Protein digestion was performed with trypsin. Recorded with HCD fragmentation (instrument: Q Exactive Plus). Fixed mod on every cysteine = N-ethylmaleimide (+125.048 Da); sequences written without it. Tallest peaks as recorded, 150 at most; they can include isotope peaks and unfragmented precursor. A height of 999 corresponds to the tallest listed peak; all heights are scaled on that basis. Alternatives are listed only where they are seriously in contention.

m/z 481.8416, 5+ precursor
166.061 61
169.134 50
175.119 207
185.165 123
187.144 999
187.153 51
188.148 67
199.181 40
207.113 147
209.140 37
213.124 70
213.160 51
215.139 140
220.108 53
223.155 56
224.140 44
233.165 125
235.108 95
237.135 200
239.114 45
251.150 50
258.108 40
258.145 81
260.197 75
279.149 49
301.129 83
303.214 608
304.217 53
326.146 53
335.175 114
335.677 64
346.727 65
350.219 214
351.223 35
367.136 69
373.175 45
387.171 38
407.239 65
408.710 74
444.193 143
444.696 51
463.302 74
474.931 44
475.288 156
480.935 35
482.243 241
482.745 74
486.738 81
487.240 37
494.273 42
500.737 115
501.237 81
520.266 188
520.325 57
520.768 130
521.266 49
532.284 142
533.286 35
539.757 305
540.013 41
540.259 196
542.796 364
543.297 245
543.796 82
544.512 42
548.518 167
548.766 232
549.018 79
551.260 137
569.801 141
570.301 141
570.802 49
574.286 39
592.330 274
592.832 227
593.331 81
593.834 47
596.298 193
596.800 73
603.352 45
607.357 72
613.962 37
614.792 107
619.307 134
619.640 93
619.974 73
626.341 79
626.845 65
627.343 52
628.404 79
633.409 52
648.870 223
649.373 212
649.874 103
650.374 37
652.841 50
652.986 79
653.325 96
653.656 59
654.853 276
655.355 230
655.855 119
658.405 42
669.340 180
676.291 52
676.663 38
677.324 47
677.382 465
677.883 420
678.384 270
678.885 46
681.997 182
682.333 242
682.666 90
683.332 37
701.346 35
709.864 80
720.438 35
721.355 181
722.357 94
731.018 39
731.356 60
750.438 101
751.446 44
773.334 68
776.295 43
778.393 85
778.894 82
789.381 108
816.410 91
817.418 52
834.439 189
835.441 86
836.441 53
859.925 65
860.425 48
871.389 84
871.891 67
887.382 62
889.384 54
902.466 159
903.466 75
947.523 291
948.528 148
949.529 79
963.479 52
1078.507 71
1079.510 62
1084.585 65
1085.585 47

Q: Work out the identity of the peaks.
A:
y(1): 175.12
y(2): 303.21
y(4): 532.28
y(5): 669.34
y(5)(2+): 335.18
y(6): 816.41
y(6)(2+): 408.71
y(7): 963.48
y(8): 1078.51
y(8)(2+): 539.76
y(9)(2+): 596.30
y(10)(2+): 652.84
y(11)(2+): 709.86
y(12)(2+): 778.39
y(13)(2+): 859.93
y(14)(3+): 619.31
y(15)(3+): 652.99
y(16)(3+): 682.00
y(17)(3+): 731.02
b(2): 215.14
b(9)(2+): 551.26
y(11)-NH3(2+): 701.35
a(2): 187.14
internal-STH: 326.15
internal-HND: 367.14
a(2)+i: 188.15
y(2)+i: 304.22
y(5)(2+)+i: 335.68
y(4)+i: 533.29
y(8)(2+)+i: 540.26
y(9)(2+)+i: 596.80
y(14)(3+)+i: 619.64
y(14)(3+)+2i: 619.97
y(15)(3+)+i: 653.33
y(15)(3+)+2i: 653.66
y(16)(3+)+i: 682.33
y(16)(3+)+2i: 682.67
y(17)(3+)+i: 731.36
y(12)(2+)+i: 778.89
y(6)+i: 817.42
y(13)(2+)+i: 860.43
y(8)+i: 1079.51

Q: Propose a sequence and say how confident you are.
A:
1. TLFSTHYHNLIDFFHNDKR: 0.99

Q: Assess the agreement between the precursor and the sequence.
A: Expected m/z 481.8415; deviation +0.1 ppm.